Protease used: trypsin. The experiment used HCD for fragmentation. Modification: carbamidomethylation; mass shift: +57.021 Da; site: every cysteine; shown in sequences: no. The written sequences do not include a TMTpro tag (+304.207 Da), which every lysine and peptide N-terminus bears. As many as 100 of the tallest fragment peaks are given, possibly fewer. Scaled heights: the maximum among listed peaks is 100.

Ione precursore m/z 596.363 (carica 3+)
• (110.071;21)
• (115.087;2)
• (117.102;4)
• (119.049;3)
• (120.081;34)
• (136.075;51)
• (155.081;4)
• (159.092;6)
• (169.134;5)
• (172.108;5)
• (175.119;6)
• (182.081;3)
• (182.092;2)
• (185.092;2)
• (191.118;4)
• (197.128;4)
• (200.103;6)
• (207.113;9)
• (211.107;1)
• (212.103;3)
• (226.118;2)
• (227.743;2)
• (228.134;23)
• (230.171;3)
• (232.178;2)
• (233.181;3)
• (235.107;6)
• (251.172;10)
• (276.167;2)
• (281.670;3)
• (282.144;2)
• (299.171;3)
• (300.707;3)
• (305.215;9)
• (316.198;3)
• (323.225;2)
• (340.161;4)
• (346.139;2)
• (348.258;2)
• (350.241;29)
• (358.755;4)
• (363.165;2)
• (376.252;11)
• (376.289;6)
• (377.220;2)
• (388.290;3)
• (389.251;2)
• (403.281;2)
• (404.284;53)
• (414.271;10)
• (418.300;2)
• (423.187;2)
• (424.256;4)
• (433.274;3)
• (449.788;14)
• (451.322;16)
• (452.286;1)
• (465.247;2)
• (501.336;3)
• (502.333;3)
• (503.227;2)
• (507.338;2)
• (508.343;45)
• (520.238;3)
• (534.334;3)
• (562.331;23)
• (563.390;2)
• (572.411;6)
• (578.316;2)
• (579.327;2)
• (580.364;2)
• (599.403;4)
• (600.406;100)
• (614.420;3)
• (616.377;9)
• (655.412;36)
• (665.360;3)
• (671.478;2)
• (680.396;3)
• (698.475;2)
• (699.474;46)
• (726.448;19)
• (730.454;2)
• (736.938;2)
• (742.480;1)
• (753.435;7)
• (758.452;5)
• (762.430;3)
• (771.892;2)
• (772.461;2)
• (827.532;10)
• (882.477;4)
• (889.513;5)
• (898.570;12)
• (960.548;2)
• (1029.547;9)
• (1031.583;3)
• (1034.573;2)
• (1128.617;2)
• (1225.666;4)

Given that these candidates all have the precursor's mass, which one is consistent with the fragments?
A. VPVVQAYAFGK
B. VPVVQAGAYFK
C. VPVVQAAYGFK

It's A: VPVVQAYAFGK. Matching the b and y ions to the spectrum gives 12 for A, 9 for B and 10 for C.

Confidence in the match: 99%
Identified fragments: 120.081 is imm. F | 136.075 is imm. Y | 169.134 is int PV-28 | 172.108 is int QA-28 | 197.128 is int PV | 200.103 is int QA | 207.113 is int AY-28 | 228.134 is int VQ | 235.107 is int AY | 299.171 is int VQA | 305.215 is intact tag | 363.165 is int QAY | 376.289 is a_1 | 404.284 is b_1 | 424.256 is int PVVQ | 451.322 is y_1 | 501.336 is b_2 | 508.343 is y_2 | 572.411 is a_3 | 600.406 is b_3 | 655.412 is y_3 | 671.478 is a_4 | 699.474 is b_4 | 726.448 is y_4 | 827.532 is b_5 | 889.513 is y_5 | 898.570 is b_6 | 960.548 is y_6